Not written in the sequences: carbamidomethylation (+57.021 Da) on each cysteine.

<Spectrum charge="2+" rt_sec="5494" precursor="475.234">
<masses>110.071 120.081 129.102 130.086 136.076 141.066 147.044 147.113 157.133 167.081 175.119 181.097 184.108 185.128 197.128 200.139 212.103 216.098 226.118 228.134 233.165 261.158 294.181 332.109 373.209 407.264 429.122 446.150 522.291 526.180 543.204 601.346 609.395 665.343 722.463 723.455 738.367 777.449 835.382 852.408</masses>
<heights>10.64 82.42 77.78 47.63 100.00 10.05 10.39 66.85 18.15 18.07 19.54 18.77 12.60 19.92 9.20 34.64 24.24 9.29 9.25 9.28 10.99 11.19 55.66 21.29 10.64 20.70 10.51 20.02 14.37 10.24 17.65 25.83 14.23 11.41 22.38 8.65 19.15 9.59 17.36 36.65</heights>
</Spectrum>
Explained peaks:
120.08: imm F
129.10: y1-H2O
130.09: y1-NH3
147.11: y1
184.11: a2
212.10: b2
216.10: NT internal
233.17: LF-CO internal
261.16: LF internal
294.18: y2
332.11: TDD internal
407.26: y3
446.15: NTDD internal
522.29: y4
526.18: b5-NH3
543.20: b5
738.37: y6
835.38: y7-NH3
852.41: y7
Best hit: PNTDDLFK
Chance of being right: 99%
Mods: none
Molecular formula: C42H64N10O15
Bonds covered: 6 of 7
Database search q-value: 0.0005
Precursor neutral mass: 948.453 Da
Cleavage: one end was not made by the enzyme
Order not shown by the fragments: T3-D4

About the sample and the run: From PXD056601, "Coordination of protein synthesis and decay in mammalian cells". Species sampled: Mus musculus. The peptides result from digestion with trypsin. The mass spectrometer used was Orbitrap Exploris 480, with HCD as the fragmentation method.